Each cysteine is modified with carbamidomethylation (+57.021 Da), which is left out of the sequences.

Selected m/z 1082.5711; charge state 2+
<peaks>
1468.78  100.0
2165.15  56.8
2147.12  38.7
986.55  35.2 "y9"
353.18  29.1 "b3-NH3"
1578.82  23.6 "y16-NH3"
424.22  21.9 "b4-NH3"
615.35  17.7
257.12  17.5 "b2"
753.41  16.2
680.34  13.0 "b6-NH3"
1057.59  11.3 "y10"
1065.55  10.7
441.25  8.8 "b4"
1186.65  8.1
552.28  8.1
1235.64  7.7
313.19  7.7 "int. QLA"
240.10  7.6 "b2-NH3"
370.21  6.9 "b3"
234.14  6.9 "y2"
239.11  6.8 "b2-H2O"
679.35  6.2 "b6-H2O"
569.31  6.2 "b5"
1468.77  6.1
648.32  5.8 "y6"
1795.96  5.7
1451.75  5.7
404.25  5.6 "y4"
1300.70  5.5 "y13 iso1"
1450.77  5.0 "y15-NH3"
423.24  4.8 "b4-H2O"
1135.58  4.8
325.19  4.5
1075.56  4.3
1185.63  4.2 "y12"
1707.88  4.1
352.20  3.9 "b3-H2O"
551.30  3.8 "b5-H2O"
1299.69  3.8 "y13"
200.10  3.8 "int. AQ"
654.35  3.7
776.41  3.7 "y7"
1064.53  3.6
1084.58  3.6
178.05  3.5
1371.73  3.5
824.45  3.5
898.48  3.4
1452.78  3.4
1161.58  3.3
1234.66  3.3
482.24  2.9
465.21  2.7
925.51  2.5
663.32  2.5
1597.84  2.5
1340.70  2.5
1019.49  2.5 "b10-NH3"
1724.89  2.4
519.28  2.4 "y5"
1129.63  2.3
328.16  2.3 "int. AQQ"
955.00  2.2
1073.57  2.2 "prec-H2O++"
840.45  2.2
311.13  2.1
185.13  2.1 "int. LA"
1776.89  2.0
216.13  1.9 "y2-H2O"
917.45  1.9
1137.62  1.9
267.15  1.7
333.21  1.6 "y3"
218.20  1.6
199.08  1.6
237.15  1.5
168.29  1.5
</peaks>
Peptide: QQLAQQPANGAAPLKEDAVSK
ID confidence: confident, 99%
Alternative assignments: none
Molecular formula: C92H154N28O32
Precursor mass error: -0.3 ppm
Matched intensity: 42%
Cleavages seen: 14 of 20
From protein: 28S rRNA (cytosine-C(5))-methyltransferase (Nop2, Q922K7)
Position in protein: 739-759
Precursor neutral mass: 2163.128 Da
Residues the ladder does not order: Q6-A8, G10-A11, P13-L14, S20-K21

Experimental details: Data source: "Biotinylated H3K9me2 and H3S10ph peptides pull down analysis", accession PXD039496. The origin of the sample is Mus musculus. The sample: strain: EGFP-SSC cell line; material: spermatogonial stem cell lysate; treatment: H3S10ph peptide bait; time: 48 h differentiation co-culture; extract: biotin-streptavidin peptide pull-down, on-bead digest. Digestion protease: trypsin. The data come from Orbitrap Fusion Lumos. Processing: isotope clusters collapsed and converted to charge 1; other peaks left as measured.